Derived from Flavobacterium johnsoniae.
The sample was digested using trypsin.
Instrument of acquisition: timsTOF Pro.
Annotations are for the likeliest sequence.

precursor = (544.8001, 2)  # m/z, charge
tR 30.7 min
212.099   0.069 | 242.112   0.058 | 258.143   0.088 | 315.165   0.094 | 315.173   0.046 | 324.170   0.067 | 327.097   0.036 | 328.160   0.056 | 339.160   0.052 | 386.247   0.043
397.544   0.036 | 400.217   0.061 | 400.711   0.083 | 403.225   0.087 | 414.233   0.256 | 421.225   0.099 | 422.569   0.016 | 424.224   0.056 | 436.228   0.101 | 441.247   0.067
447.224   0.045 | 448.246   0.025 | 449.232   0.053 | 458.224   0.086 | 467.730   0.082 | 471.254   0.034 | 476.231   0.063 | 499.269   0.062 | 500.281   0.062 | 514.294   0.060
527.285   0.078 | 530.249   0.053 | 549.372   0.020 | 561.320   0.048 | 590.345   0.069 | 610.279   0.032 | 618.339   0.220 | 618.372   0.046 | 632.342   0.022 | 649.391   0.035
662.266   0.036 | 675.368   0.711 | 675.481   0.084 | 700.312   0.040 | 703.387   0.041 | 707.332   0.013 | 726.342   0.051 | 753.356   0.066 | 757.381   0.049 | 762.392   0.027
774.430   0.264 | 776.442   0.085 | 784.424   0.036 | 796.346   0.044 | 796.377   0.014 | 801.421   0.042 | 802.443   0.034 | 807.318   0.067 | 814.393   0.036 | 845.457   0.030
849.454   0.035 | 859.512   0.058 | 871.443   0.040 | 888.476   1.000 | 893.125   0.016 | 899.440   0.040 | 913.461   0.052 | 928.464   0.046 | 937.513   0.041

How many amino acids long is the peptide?
11 residues long.

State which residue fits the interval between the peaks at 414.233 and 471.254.
A residue mass of 57.021, that of glycine (G), matches the observed gap of 57.021.

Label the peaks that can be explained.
[(561.32, "y5"), (618.34, "y6"), (675.37, "y7"), (774.43, "y8"), (888.48, "y9"), (315.17, "b3"), (414.23, "b4"), (471.25, "b5"), (258.14, "y2-H2O"), (871.44, "y9-NH3"), (436.23, "y9-NH3^2"), (328.16, "int(NVGG)")]

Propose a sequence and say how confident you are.
#1 TVNVGGITAEK | firm